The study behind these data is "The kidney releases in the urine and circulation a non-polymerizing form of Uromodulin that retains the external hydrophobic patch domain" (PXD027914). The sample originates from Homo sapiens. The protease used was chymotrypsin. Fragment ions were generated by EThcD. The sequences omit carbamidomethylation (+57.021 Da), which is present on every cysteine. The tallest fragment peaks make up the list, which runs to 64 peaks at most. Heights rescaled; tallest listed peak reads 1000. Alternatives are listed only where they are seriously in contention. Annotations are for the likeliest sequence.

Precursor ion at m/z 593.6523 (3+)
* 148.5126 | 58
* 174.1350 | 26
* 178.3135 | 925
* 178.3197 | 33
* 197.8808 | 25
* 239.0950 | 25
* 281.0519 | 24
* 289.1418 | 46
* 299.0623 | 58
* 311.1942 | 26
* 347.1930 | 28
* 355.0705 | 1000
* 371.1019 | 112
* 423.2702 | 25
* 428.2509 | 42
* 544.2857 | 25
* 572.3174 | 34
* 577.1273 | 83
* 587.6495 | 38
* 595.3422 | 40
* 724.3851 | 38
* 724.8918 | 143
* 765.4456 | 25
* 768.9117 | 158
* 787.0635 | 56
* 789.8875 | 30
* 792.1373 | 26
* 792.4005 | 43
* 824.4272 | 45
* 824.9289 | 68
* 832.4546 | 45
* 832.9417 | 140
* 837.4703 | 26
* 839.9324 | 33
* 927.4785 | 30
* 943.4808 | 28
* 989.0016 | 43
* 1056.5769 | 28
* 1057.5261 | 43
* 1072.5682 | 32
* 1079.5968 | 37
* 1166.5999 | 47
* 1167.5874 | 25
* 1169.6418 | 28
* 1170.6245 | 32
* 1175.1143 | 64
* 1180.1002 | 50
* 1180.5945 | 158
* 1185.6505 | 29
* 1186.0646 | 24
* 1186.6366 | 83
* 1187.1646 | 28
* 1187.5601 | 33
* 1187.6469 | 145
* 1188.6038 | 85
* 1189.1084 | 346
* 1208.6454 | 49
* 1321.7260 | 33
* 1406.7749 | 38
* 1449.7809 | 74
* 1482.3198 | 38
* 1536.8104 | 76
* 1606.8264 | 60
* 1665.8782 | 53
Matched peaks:
| m/z | ion |
|---|---|
| 347.19 | y3 |
| 572.32 | z5 |
| 943.48 | z8 |
| 1056.58 | z9 |
| 1606.83 | z14 |
| 824.43 | b14++ |
| 174.14 | c1 |
| 311.19 | c2 |
| 595.34 | c5 |
| 724.39 | c6 |
| 837.47 | c7 |
| 1079.60 | c9 |
| 1208.65 | c10 |
| 1321.73 | c11 |
| 1449.78 | c12 |
| 1536.81 | c13 |
| 768.91 | c13++ |
| 832.94 | c14++ |
| 587.65 | prec-H2O+++ |
| 824.93 | b14++ 13C |
Suggested sequence: RHGVQELEIELQSQL - 99%
Molecular formula: C76H127N23O26
Precursor error: +1.6 ppm
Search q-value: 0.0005
Taxon: Homo sapiens
Measured neutral mass: 1777.935 Da